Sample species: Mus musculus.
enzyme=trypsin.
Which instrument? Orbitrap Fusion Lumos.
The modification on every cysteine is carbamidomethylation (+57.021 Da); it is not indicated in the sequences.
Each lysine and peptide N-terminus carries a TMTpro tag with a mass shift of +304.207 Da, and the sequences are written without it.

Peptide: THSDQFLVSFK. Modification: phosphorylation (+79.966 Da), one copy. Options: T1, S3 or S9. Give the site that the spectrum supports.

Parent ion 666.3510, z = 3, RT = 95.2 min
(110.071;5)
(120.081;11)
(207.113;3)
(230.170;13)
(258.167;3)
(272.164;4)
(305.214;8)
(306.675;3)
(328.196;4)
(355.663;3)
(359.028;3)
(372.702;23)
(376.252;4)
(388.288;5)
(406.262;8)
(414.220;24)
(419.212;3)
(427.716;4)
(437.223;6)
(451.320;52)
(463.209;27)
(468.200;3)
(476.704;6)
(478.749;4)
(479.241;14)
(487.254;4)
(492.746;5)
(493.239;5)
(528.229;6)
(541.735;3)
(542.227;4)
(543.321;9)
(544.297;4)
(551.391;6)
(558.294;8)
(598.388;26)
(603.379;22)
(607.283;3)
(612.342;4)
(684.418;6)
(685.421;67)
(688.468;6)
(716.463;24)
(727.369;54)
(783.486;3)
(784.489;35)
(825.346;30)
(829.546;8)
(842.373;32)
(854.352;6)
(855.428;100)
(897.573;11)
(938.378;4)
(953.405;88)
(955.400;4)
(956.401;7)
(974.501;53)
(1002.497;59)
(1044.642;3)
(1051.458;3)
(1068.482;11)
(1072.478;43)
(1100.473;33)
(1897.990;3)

Answer: S3 (THS(+79.97)DQFLVSFK). With the modification on S3 there is a fit to b2++ at 272.164, b1+ at 406.262 and b2+ at 543.321; with it on T1 there is not. S3 fits y3+ at 685.421, y4+ at 784.489 and b5+ at 953.405; the alternative, S9, fails to.

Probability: 99%
Annotated peaks:
| m/z | ion |
|---|---|
| 110.07 | immonium H |
| 120.08 | immonium F |
| 272.16 | b2++ |
| 305.21 | cleaved tag |
| 306.68 | b3-H3PO4++ |
| 355.66 | b3++ |
| 406.26 | b1+ |
| 451.32 | y1+ |
| 468.20 | b5-H2O++ |
| 541.74 | b6-H2O++ |
| 542.23 | b6-NH3++ |
| 543.32 | b2+ |
| 558.29 | b7-H3PO4++ |
| 598.39 | y2+ |
| 607.28 | b7++ |
| 612.34 | b3-H3PO4+ |
| 685.42 | y3+ |
| 727.37 | b4-H3PO4+ |
| 784.49 | y4+ |
| 825.35 | b4+ |
| 855.43 | b5-H3PO4+ |
| 897.57 | y5+ |
| 953.41 | b5+ |
| 1002.50 | b6-H3PO4+ |
| 1044.64 | y6+ |
| 1072.48 | a6+ |
| 1100.47 | b6+ |